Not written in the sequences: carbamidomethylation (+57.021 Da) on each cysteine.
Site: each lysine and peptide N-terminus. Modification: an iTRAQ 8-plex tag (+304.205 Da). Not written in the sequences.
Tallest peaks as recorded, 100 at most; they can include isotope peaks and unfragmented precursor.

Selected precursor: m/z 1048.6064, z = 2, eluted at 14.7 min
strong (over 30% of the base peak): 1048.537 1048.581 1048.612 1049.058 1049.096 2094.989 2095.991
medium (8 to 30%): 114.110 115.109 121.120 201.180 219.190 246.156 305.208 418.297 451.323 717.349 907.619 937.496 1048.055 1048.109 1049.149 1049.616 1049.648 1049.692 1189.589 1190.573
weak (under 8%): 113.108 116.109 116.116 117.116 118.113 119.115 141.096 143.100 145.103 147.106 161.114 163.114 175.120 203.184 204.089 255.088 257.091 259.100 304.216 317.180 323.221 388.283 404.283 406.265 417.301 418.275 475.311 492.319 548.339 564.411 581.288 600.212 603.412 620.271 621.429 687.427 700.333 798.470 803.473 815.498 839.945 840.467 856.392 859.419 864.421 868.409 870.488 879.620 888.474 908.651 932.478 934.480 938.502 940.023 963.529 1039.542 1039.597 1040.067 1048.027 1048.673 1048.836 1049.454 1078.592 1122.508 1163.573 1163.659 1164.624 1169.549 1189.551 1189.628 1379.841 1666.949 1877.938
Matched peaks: reporter = 113.108 | reporter = 114.110 | reporter = 115.109 | reporter = 116.109 | reporter = 116.116 | reporter = 117.116 | reporter = 118.113 | reporter = 119.115 | reporter = 121.120 | y1 = 175.120 | y2 = 246.156 | b1 = 418.297 | b2 = 475.311 | y7-17 = 700.333 | y7 = 717.349 | y13^2+ = 839.945 | y8 = 864.421 | a3 = 879.620 | b3 = 907.619 | prec-18^2+ = 1039.597 | y11 = 1189.589 | b7 = 1379.841
ID: LGKPEVFPASTDAR - 99%
Chemical formula: C80[13C]14H154N24[15N]2O27 | Backbone bonds with an ion: 7 of 13 | Observed mass: 2095.198 Da | Residues the ladder does not order: P4-V6, P8-D12

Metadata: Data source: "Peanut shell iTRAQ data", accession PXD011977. Taxonomy: Arachis hypogaea. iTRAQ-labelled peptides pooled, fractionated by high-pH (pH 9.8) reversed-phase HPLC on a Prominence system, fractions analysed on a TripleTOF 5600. Digestion enzyme: trypsin. The measurements were made on TripleTOF 5600.